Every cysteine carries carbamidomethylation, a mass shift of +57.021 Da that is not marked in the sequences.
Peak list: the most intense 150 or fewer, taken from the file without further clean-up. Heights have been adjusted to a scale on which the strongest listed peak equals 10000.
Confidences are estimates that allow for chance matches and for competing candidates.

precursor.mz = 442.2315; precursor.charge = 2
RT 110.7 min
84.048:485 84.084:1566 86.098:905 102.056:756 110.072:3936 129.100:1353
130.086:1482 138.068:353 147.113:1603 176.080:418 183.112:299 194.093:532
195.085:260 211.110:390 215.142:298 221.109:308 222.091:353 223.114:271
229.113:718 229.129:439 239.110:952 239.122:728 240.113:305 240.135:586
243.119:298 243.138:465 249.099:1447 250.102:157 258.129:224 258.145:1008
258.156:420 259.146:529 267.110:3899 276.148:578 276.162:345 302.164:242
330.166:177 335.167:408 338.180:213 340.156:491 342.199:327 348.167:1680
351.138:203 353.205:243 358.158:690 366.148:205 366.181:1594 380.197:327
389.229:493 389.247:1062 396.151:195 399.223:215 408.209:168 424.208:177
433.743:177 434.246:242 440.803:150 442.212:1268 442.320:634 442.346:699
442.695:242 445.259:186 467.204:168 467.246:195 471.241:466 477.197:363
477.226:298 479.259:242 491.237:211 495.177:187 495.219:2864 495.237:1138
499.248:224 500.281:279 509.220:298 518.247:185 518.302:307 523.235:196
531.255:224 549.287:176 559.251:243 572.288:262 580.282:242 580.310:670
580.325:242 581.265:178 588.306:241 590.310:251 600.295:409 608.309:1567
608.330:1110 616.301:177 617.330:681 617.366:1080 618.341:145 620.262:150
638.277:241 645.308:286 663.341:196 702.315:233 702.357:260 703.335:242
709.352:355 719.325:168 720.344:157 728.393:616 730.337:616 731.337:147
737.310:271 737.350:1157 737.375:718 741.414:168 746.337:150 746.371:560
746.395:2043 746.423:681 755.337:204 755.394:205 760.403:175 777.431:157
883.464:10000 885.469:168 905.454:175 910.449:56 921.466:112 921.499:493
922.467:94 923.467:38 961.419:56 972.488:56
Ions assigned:
84.084  imm. K-NH3
86.098  imm. L/I
102.056  imm. E
110.072  imm. H
130.086  y1-NH3
147.113  y1
215.142  int(EL-CO)
239.110  a2
240.113  a2 iso1
243.138  int(EL)
249.099  b2-H2O
250.102  b2-H2O iso1
258.145  y2-H2O
267.110  b2
276.162  y2
338.180  a3
340.156  int(EVE-H2O)
348.167  b3-H2O
358.158  int(EVE)
366.181  b3
389.247  y3
471.241  int(EVEL)
477.226  b4-H2O
495.219  b4
500.281  y4-H2O
518.302  y4
580.310  a5
590.310  b5-H2O
608.309  b5
617.366  y5
709.352  a6
719.325  b6-H2O
728.393  y6-H2O
737.350  b6
746.395  y6
883.464  precursor
Rank 1: HEVELEK [very high, 99%]
Elemental formula: C38H62N10O14 | Theoretical neutral mass: 882.4447 Da | Species: Xenopus laevis | Measured neutral mass: 882.448 Da

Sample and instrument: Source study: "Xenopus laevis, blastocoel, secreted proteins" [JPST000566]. Sample source (organism): Xenopus laevis. The protease here was trypsin.